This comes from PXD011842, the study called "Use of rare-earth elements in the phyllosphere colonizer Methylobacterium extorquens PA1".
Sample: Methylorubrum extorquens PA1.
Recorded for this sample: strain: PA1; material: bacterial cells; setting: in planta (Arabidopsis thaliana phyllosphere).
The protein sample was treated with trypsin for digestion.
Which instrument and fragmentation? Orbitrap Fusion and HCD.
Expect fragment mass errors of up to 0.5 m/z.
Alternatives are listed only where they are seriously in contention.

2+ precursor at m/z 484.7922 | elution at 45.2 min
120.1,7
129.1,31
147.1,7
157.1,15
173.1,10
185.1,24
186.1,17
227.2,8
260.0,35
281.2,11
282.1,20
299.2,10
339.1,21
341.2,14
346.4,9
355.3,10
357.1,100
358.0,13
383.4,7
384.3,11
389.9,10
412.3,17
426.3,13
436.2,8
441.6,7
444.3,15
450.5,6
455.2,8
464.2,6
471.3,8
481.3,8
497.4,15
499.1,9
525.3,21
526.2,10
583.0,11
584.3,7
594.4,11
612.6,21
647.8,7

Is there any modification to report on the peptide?
No.

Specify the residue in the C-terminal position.
Glycine (G).

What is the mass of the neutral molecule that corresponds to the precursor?
Take the m/z, subtract 1.00728, multiply what remains by 2, and you get 967.570 Da.

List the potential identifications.
GKLILSPPSG (99%)

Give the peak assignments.
260.0 [y3], 357.1 [y4], 444.3 [y5], 186.1 [b2], 299.2 [b3], 412.3 [b4], 525.3 [b5], 355.3 [b7++], 339.1 [y4-H2O], 281.2 [b3-H2O], 282.1 [b3-NH3], 594.4 [b6-H2O], 384.3 [a4], 584.3 [a6], 358.0 [y4 isotope]